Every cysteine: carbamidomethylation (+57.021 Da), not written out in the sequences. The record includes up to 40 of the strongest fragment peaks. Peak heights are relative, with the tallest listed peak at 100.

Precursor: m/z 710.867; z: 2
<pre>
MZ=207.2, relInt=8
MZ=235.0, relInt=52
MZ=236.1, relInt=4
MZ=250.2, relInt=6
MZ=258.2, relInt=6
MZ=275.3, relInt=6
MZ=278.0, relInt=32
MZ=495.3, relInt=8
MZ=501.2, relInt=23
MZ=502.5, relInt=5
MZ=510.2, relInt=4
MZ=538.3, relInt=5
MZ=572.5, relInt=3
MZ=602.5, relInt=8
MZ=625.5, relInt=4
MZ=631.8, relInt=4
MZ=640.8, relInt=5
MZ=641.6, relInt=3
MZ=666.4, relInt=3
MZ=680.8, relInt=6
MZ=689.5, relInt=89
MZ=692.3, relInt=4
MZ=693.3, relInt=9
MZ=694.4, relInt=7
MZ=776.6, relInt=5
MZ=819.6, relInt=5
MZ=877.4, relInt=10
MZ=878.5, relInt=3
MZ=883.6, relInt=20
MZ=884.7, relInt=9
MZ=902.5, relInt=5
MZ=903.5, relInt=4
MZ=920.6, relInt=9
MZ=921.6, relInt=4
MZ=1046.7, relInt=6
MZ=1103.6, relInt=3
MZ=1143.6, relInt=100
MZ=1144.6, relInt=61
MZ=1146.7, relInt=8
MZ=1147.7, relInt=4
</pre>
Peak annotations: a2 = 250.2, y2-NH3 = 258.2, y2 = 275.3, b2 = 278.0, y4 = 501.2, a4 = 510.2, b4 = 538.3, y10²⁺ = 572.5, y5 = 602.5, y11²⁺ = 640.8, b7 = 819.6, y8 = 883.6, y8+i = 884.7, b8-H2O = 902.5, b8-H2O+i = 903.5, b8 = 920.6, b8+i = 921.6, y9 = 1046.7, y10 = 1143.6, y10+i = 1144.6, b10 = 1146.7, b10+i = 1147.7
Top hit: [Carbamyl]-PHPYPALTPEQK
Confidence: probable, 85%
Competing matches: none
Modified residues: carbamylation on the N-terminus | Calculated monoisotopic mass: 1419.7147 Da | Explained intensity: 60% | Cleavages seen: 7 of 11 | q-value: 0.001 | Protein: Fructose-bisphosphate aldolase A (Aldoa, P05064) | Protein positions: 2-13 | Organism: Mus musculus

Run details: Source organism: Mus musculus. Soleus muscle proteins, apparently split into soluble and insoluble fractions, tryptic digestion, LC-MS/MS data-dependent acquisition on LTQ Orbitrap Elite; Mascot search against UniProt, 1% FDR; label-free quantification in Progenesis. Conditions of this sample: strain: C57BL/6J; material: soleus muscle; treatment: spaceflight. Proteolysis was carried out with trypsin. Data acquired on LTQ Orbitrap Elite. Fragments were measured at unit resolution, so match them within 0.5 m/z.